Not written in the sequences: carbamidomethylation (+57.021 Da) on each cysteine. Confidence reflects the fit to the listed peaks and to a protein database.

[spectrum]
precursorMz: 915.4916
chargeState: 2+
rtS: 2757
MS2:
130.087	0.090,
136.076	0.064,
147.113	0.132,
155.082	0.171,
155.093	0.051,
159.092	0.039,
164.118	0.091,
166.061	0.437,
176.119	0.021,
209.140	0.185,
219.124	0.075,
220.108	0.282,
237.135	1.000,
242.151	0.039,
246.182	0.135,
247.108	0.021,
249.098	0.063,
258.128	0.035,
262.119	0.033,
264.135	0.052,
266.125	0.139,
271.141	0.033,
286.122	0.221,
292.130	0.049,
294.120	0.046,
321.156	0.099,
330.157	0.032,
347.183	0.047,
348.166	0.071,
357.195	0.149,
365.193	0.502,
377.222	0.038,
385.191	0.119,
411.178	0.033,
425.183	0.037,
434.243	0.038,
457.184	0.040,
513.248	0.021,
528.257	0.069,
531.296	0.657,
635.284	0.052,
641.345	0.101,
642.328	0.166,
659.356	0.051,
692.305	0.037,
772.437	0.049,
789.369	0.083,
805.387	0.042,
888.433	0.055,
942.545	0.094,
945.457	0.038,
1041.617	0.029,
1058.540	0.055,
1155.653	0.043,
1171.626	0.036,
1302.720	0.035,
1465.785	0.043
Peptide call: VHQYFNVGLIQPGMVK
ID confidence: confident
Formula: C85H132N22O21S | Calculated mass: 1828.9658 Da | Error: +1.5 ppm | Backbone bonds with an ion: 14 of 15 | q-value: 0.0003 | Neutral mass: 1828.969 Da | Order taken from the database: V1-H2
Peaks accounted for:
147.113: y1 +K
246.182: y2 +V
377.222: y3 +M
434.243: y4 +G
531.296: y5 +P
659.356: y6 +Q
772.437: y7 +I
942.545: y9 +GL
1041.617: y10 +V
1155.653: y11 +N
1302.720: y12 +F
1465.785: y13 +Y
237.135: b2 +VH
365.193: b3 +Q
528.257: b4 +Y
789.369: b6 +FN
888.433: b7 +V
945.457: b8 +G
1058.540: b9 +L
1171.626: b10 +I
130.087: y1-NH3
642.328: y6-NH3
219.124: b2-H2O
347.183: b3-H2O
348.166: b3-NH3
641.345: b11-H2O^2
209.140: a2
155.082: int PG
242.151: int IQ
262.119: int FN
264.135: int QY-CO
266.125: int HQ
271.141: int NVG
286.122: int PGM
292.130: int QY
385.191: int PGMV
425.183: int YFN
136.076: imm. Y

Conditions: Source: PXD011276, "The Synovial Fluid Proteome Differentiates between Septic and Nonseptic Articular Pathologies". The sample analysed here came from Equus caballus. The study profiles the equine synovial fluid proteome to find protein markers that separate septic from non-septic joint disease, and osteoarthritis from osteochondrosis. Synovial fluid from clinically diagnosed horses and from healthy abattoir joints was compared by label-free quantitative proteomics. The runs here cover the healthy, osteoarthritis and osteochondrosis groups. Proteins were digested with trypsin. The mass spectrometer was Q Exactive.